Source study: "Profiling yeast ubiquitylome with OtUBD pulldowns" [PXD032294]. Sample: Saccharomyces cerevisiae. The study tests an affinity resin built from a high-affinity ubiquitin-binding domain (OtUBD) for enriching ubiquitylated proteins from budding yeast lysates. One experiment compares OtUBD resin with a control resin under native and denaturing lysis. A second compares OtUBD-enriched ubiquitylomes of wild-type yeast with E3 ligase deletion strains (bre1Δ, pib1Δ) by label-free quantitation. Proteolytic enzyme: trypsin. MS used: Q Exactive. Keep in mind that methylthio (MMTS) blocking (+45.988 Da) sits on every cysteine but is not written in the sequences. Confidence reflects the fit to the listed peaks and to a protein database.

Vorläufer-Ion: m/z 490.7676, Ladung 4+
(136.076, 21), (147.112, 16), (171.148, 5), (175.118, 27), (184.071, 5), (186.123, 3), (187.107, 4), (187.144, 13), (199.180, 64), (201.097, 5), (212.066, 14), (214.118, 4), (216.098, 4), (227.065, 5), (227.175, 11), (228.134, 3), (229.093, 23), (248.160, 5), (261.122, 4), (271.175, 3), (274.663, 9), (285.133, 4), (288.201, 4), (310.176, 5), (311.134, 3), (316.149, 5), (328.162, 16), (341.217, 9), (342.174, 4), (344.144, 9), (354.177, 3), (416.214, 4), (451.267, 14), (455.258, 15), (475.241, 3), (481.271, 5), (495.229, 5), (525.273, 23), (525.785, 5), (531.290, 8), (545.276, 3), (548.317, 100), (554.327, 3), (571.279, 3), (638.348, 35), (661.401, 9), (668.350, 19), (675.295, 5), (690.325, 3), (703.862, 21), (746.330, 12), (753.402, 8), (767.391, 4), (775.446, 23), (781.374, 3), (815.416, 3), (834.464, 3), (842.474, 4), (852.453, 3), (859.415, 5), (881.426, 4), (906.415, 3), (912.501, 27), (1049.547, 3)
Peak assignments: 136.076 is immonium Y, 175.118 is y1+, 186.123 is int. NV-CO, 199.180 is a2+, 201.097 is int. NN-CO, 214.118 is int. NV, 216.098 is int. SQ, 227.175 is b2+, 228.134 is int. IN, 229.093 is int. NN, 261.122 is int. PY, 271.175 is y2-NH3+, 274.663 is y4++, 288.201 is y2+, 328.162 is int. NNV, 341.217 is b3+, 342.174 is int. INN, 451.267 is y3+, 455.258 is b4+, 531.290 is y4-NH3+, 548.317 is y4+, 554.327 is b5+, 661.401 is y5+, 668.350 is y11++, 703.862 is y12++, 753.402 is y13++, 775.446 is y6+, 912.501 is y7+, 1049.547 is y8+
Match: LINNVASQAHHNIPYLR (0.99)
Modifications: none; Chemical formula: C87H138N28O24; Monoisotopic mass: 1959.0439 Da; Matched intensity: 66%; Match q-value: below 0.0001; From protein: Nuclear protein STH1/NPS1 (STH1, P32597); Location: 261-277